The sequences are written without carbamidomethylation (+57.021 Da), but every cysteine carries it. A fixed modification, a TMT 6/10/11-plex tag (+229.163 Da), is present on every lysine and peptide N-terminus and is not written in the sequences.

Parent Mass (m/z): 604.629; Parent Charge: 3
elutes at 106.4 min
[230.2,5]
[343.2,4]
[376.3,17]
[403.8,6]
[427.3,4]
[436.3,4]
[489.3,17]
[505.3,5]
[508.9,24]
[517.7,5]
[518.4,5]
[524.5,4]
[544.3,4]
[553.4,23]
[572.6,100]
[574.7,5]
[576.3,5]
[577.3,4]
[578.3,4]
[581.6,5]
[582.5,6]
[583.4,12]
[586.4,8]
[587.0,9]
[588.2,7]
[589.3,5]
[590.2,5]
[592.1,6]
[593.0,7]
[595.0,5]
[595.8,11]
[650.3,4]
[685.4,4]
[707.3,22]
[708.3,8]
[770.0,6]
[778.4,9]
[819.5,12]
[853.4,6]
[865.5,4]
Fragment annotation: y5 = 650.3, y6 = 707.3, y7 = 778.4, b4 = 685.4, b7 2+ = 517.7, b8 2+ = 553.4, b12 2+ = 770.0, b13 2+ = 819.5, b6-H2O = 853.4, b7-H2O 2+ = 508.9, b9-H2O 2+ = 572.6, y6 isotope = 708.3
Peptide matches:
- NPDEVSYAGDNFVR, probability 0.90
Modifications: only the fixed ones | Formula: C76[13C]4H119N20[15N]O27 | Matched intensity: 55% | Bonds covered: 6 of 13 | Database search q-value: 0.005 | Source protein: Pre-mRNA-splicing factor SLU7 (Slu7, Q8BHJ9) | Residues: 303-316

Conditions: Material from Mus musculus was analysed. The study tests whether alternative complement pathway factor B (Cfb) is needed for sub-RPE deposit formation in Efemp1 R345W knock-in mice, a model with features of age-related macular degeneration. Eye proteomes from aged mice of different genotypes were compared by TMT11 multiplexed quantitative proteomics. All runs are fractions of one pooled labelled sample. The proteins underwent trypsin digestion. Tandem mass spectra were obtained on Orbitrap Fusion Lumos by means of CID fragmentation. Fragment tolerance: 0.5 m/z.